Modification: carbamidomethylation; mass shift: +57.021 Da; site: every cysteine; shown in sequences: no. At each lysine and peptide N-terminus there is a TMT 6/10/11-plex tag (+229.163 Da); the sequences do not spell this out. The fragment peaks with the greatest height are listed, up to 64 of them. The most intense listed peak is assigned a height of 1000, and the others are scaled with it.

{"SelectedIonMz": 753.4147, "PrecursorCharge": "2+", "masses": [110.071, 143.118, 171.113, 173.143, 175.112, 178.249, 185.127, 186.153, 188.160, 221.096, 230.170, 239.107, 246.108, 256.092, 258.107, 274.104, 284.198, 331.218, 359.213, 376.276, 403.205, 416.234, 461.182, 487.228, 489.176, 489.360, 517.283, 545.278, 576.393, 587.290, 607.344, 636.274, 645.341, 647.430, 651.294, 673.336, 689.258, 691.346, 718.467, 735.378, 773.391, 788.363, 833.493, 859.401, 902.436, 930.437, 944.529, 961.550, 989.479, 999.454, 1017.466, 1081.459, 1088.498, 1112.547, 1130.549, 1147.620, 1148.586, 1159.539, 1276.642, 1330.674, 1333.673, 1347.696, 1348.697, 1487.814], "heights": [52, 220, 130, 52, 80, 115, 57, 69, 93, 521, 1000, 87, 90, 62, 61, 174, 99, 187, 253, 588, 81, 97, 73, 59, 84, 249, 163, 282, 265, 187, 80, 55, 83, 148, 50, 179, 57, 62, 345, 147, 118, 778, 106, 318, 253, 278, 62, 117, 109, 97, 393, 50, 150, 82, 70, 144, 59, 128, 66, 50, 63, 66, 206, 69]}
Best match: EGEQDAASLK (near certain, 99%)
Modifications: only the fixed ones
Chemical formula: C58[13C]8H110N14[15N]2O23
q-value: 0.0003
From protein: Zinc finger CCCH domain-containing protein 4 (ZC3H4, Q9UPT8)
Species: Homo sapiens
Measured neutral mass: 1504.815 Da
Residues the ladder does not order: none
Matched peaks: 230.170 = intact tag | 258.107 = int. EQ | 331.218 = a(1) | 359.213 = b(1) | 376.276 = y(1) | 416.234 = b(2) | 489.360 = y(2) | 517.283 = a(3) | 545.278 = b(3) | 576.393 = y(3) | 645.341 = a(4) | 647.430 = y(4) | 673.336 = b(4) | 718.467 = y(5) | 788.363 = b(5) | 833.493 = y(6) | 859.401 = b(6) | 930.437 = b(7) | 944.529 = y(7)-NH3 | 961.550 = y(7) | 989.479 = a(8) | 999.454 = b(8)-H2O | 1017.466 = b(8) | 1112.547 = b(9)-H2O | 1130.549 = b(9) | 1147.620 = y(9)

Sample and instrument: The sample was prepared from Homo sapiens. Conditions of this sample: material: secretome (cell culture supernatant). Proteolysis was carried out with trypsin. Spectra from Q Exactive.